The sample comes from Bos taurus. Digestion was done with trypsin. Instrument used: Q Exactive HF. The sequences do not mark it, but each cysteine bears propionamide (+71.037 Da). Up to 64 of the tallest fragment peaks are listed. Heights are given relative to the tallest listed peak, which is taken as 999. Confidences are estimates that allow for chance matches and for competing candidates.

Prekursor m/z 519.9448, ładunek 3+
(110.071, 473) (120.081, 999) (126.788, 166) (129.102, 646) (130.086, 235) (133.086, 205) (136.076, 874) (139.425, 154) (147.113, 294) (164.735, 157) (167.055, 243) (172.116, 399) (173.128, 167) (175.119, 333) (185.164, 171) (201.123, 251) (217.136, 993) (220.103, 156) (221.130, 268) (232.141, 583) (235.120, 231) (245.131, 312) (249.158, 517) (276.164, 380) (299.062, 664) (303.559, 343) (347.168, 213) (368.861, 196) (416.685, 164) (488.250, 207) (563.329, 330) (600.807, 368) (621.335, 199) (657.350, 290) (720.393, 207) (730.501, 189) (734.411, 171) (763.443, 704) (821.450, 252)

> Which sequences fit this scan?
MLINQHTLLFDGR
Posterior probability: 99%

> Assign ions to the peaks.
[(175.12, "y1"), (232.14, "y2"), (347.17, "y3"), (720.39, "y6"), (821.45, "y7"), (600.81, "y10++"), (657.35, "y11++"), (245.13, "b2"), (217.14, "a2"), (110.07, "imm. H"), (120.08, "imm. F")]

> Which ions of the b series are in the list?
b2.